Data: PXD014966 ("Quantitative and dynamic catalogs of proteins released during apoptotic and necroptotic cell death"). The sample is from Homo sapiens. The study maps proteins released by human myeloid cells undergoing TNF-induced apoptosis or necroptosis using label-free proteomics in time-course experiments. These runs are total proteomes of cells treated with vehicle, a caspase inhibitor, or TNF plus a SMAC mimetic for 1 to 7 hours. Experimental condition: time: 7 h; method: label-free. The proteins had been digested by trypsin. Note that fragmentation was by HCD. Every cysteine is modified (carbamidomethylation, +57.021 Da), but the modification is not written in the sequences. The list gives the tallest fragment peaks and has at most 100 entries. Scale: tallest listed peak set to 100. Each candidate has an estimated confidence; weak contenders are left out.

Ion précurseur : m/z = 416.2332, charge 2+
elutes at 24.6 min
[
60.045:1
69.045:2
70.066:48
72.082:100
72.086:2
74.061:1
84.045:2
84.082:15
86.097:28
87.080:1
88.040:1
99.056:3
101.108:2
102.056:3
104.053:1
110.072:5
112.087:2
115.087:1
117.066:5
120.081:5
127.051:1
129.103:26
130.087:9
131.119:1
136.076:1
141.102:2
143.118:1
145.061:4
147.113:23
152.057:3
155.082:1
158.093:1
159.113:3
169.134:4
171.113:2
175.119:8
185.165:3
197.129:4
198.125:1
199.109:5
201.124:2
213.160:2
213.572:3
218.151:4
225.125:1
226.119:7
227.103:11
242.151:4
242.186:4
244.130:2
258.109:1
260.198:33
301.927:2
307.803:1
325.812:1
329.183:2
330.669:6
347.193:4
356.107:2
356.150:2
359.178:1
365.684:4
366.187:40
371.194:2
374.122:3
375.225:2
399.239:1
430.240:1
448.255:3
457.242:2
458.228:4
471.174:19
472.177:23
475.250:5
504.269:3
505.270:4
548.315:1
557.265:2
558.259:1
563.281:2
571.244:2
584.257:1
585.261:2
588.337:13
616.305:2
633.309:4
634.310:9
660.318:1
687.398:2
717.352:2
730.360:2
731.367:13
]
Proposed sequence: GSVLQEAK (99%)
Modifications: none
Calculated monoisotopic mass: 830.4498 Da
Precursor mass error: +2.5 ppm
Share of listed intensity explained: 45%
Bonds covered: 6 of 7
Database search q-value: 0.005
Measured neutral mass: 830.452 Da
Order not fixed by the main ion series: G1-S2
Fragment matches:
m/z 72.082: Imm-V
m/z 86.097: Imm-L/I
m/z 129.103: y1-18
m/z 147.113: y1
m/z 84.082: Imm-K-17
m/z 588.337: y5
m/z 130.087: y1-17
m/z 226.119: b3-18
m/z 475.250: y4
m/z 117.066: a2
m/z 218.151: y2
m/z 145.061: b2
m/z 347.193: y3
m/z 458.228: y4-17
m/z 102.056: Imm-E
m/z 687.398: y6
m/z 84.045: Imm-E-18
m/z 457.242: y4-18
m/z 244.130: b3
m/z 329.183: y3-18
m/z 101.108: Imm-K
m/z 201.124: y2-17
m/z 371.194: internal LQE
m/z 127.051: b2-18
m/z 60.045: Imm-S
Likely also present: VPEEDLK, charge 2, m/z 415.22; its peaks: b2 197.129, y2 260.198, y3 375.225, y4 504.269, y5 633.309, y6 730.360